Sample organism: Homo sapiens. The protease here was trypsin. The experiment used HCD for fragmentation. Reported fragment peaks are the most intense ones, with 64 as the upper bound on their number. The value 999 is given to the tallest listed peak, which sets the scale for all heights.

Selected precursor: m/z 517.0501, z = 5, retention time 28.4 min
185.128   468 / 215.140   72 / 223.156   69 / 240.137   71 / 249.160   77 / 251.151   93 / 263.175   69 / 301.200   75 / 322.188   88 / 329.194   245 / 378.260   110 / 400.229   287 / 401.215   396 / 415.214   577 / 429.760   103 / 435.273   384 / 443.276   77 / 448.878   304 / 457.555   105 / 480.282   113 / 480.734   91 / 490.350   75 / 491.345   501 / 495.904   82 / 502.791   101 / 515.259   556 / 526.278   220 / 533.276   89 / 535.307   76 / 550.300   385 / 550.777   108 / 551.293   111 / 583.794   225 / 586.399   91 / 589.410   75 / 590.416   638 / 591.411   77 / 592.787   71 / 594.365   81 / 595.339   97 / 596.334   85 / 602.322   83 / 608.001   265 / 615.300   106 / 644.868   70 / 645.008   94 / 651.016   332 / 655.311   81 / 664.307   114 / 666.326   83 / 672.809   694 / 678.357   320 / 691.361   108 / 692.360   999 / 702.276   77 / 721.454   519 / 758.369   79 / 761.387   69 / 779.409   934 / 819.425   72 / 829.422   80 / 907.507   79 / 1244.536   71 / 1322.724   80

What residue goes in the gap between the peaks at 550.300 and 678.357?
Taking the difference yields 128.057, in agreement with glutamine (Q), residue mass 128.059.

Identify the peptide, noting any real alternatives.
1) RTAADKDRGEEDADGSKTQDLFR (prob. 0.99)

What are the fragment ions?
a3: 301.20
y2: 322.19
b3: 329.19
b4: 400.23
y3: 435.27
b12^3+: 448.88
b5: 515.26
y9^2+: 526.28
y4-NH3: 533.28
y4: 550.30
b10^2+: 550.78
y10^2+: 583.79
b11^2+: 615.30
b12-NH3^2+: 664.31
b12^2+: 672.81
y5: 678.36
y6: 779.41
y7: 907.51

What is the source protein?
Eukaryotic translation initiation factor 4 gamma 1 (EIF4G1, Q04637), residues 740 to 762.

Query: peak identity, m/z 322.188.
The identity of the m/z 322.188 peak is y2: the last 2 residues (FR), charge 1+.

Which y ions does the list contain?
y2, y3, y4, y5, y6, y7, y9 and y10.

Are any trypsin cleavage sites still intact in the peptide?
The count is 4, after R1, K6, R8 and K17.